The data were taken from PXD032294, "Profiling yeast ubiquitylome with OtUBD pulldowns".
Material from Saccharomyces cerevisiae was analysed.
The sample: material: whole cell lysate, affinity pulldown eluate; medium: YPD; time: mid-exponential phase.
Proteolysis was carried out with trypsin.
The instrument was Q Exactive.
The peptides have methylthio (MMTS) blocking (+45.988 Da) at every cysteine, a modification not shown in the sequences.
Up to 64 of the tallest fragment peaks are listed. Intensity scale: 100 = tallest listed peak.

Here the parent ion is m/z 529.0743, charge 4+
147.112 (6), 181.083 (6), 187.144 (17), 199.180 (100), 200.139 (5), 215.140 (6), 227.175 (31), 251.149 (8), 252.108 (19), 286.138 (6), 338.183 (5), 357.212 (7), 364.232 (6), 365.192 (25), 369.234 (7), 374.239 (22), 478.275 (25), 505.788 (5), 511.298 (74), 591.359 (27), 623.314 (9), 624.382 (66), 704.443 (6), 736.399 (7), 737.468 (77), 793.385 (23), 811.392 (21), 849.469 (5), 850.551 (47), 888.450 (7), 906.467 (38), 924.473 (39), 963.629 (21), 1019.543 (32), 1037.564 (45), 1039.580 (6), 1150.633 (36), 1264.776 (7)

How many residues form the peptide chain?
Length: 19 residues.

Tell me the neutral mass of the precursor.
Subtract 1.00728 from the m/z and multiply the result by 4: 2112.268 Da.

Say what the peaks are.
147.112 y1 +K | 374.239 y3 +NI | 511.298 y4 +H | 624.382 y5 +I | 737.468 y6 +L | 369.234 y6^2 | 850.551 y7 +I | 963.629 y8 +L | 1264.776 y11 +TSI | 227.175 b2 +IL | 736.399 b7 | 849.469 b8 +L | 1037.564 b10 +TS | 1150.633 b11 +I | 357.212 y3-NH3 | 1019.543 b10-H2O | 199.180 a2 | 187.144 int. LT-CO | 215.140 int. LT | 251.149 int. HL | 252.108 int. HN | 286.138 int. LGD | 338.183 int. LSH | 364.232 int. LIH | 365.192 int. IHN | 478.275 int. LIHN

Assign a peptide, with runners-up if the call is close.
ILGDLSHLTSILILIHNIK [confident, 99%]

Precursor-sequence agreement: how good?
Referenced to the computed m/z of 529.0740, the error is +0.5 ppm.

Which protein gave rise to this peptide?
ER lumen protein-retaining receptor (ERD2, P18414), residues 6 to 24.

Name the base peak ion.
At m/z 199.180: a2, corresponding to the first 2 residues (IL), charge 1+, minus CO.